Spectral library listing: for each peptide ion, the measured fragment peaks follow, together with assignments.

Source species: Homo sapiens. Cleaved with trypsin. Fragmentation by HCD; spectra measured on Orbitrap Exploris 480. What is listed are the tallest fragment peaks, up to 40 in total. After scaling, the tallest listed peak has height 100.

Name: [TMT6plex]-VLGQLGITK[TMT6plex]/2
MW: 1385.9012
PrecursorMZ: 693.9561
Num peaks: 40
110.071 58
120.081 52
133.043 7
136.076 13
159.092 12
175.119 8
230.170 100 whole tag
248.180 29
301.245 21 a1
329.239 34 b1
376.275 51 y1
442.323 18 b2
477.325 23 y2
489.360 12
499.338 10 b3
519.809 11
563.302 43
599.410 7 a4
607.364 7
611.848 12
612.346 17
619.849 9
620.348 13
627.402 22 b4
647.436 16 y4
655.365 16
678.399 8
698.442 12
760.515 12 y5
792.448 8
797.505 14 b6
910.588 8 b7
945.589 8 y7
1058.684 9 y8
1059.671 8
1228.782 9
1229.784 13
1230.772 13
1231.810 16
1232.795 16
How sure: 0.99

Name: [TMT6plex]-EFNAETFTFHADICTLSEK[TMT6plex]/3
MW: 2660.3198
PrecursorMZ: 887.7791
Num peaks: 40
110.071 100 imm(H)
120.081 69 imm(F)
209.104 12 int. HA
230.170 57 whole tag
285.133 8 int. FH
324.130 10 int. HAD
332.162 7
359.213 10 b1
376.276 36 y1
447.312 37
461.228 10
505.319 12 y2
592.348 37 y3
620.327 16 b3
663.382 20
691.358 21 b4
705.431 15 y4
727.356 7 b10++
763.375 7
791.443 7
792.409 7 a5
806.489 15 y5
820.395 63 b5
820.885 18
870.480 13
903.443 16 b6-H2O
909.491 36 y6
921.451 40 b6
1022.574 16 y7
1050.512 8 b7-H2O
1068.515 21 b7
1125.542 7
1137.601 25 y8
1151.561 24 b8-H2O
1169.566 29 b8
1208.641 29 y9
1298.614 15 b9-H2O
1316.629 16 b9
1317.649 7
1345.706 8 y10
How sure: 0.99